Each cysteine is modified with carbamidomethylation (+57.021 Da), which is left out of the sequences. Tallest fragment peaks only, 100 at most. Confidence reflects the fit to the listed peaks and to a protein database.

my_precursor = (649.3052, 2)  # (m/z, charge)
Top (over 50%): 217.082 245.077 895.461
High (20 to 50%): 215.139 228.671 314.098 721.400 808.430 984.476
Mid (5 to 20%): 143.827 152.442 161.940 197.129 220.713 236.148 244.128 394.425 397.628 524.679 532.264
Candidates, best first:
* DESASSASQFIR - 0.90
Modifications: none
Elemental formula: C53H84N16O22
Monoisotopic mass: 1296.5946 Da
Matched intensity: 51%
Bond coverage: 4 of 11
Observed mass: 1296.596 Da
Explained peaks: 217.082 (a2); 245.077 (b2); 314.098 (b3-H2O); 721.400 (y6); 808.430 (y7); 895.461 (y8)

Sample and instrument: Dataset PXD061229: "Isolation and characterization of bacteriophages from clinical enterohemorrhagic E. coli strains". Eight temperate bacteriophages isolated from clinical enterohemorrhagic E. coli isolates were characterized by genome sequencing, electron microscopy and receptor identification. Proteomics of CsCl-purified phage particles confirmed which predicted phage proteins are present in the virions. Each run is one purified phage. Conditions of this sample: organism: Escherichia phage; strain: phi346; material: CsCl-purified phage particles; shiga toxin gene: stx2a present. Protease for the digest: trypsin. The spectra come from Orbitrap Fusion Lumos, and fragmentation was by HCD.